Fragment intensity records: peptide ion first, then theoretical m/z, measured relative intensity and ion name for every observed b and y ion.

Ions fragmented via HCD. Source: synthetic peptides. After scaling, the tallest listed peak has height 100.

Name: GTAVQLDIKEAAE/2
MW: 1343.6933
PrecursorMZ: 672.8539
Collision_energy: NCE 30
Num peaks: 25
148.0604 38 y1
159.0764 12 b2
219.0975 35 y2
230.1135 55 b3
290.1347 2 y3
329.1819 92 b4
419.1772 5 y4
457.2405 12 b5
508.7666 8 y9++
528.2902 5 b10++
547.2722 43 y5
558.3008 10 y10++
563.8088 2 b11++
570.3246 10 b6
660.3563 27 y6
685.3515 8 b7
775.3832 48 y7
798.4356 20 b8
888.4673 52 y8
1016.5259 100 y9
1055.5731 8 b10
1115.5942 18 y10
1126.6102 12 b11
1186.6313 8 y11
1197.6473 10 b12

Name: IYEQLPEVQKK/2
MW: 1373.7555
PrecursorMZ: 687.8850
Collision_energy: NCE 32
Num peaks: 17
147.1128 3 y1
275.2078 6 y2
277.1547 28 b2
364.7187 4 y6++
403.2664 8 y3
406.1973 9 b3
485.2900 1 y8++
502.3347 10 y4
534.2559 16 b4
549.8113 3 y9++
631.3430 10 y10++
647.3399 5 b5
728.4301 100 y6
841.5142 23 y7
969.5728 13 y8
1098.6154 26 y9
1261.6787 6 y10

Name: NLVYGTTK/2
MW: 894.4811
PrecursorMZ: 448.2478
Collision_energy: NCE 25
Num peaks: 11
147.1128 1 y1
228.1343 40 b2
248.1605 3 y2
327.2027 18 b3
334.6843 2 y6++
349.2082 2 y3
391.2263 3 y7++
406.2296 12 y4
569.2930 66 y5
668.3614 100 y6
781.4454 4 y7

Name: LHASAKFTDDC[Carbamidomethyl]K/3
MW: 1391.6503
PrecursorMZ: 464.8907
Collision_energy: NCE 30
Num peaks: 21
147.1128 26 y1
251.1503 90 b2
307.1435 100 y2
322.1874 21 b3
378.2136 6 b7++
393.1603 4 y6++
409.2194 16 b4
422.1704 23 y3
457.2078 3 y7++
480.2565 13 b5
492.7264 8 y8++
536.2424 16 y9++
537.1973 26 y4
543.7643 3 b10++
571.7610 66 y10++
608.3515 7 b6
638.2450 81 y5
640.2904 20 y11++
785.3134 51 y6
913.4084 4 y7
984.4455 3 y8

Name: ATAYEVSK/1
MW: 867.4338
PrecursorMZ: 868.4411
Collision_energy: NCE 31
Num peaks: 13
147.1128 14 y1
173.0921 11 b2
234.1448 55 y2
244.1292 13 b3
333.2133 100 y3
407.1925 41 b4
462.2558 51 y4
536.2351 93 b5
625.3192 37 y5
635.3035 26 b6
696.3563 30 y6
722.3356 12 b7
797.4039 9 y7

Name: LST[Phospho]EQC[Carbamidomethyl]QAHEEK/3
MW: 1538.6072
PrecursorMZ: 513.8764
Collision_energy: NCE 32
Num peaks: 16
147.1128 42 y1
201.1234 45 b2
276.1554 41 y2
382.1374 12 b3
405.1980 32 y3
451.1953 31 y7++
515.2245 38 y8++
542.2569 60 y4
579.7458 49 y9++
613.2940 62 y5
639.2385 17 b5
713.7689 25 y11++
741.3526 33 y6
901.3832 100 y7
1029.4418 33 y8
1158.4844 15 y9

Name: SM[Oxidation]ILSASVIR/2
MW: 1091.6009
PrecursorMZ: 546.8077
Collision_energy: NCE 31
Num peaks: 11
175.1190 11 y1
235.0747 99 b2
288.2030 4 y2
348.1588 40 b3
461.2428 3 b4
474.3035 10 y4
503.2917 3 y9++
545.3406 21 y5
632.3726 94 y6
745.4567 100 y7
858.5407 94 y8

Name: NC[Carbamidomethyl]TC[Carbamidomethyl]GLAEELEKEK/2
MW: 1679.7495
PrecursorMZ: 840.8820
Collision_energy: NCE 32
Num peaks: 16
147.1128 18 y1
275.0808 100 b2
276.1554 17 y2
376.1285 18 b3
404.2504 40 y3
533.2930 24 y4
646.3770 28 y5
653.3214 12 y11++
703.8452 12 y12++
783.8605 20 y13++
904.4622 31 y7
975.4993 80 y8
1088.5834 20 y9
1145.6049 67 y10
1305.6355 62 y11
1406.6832 53 y12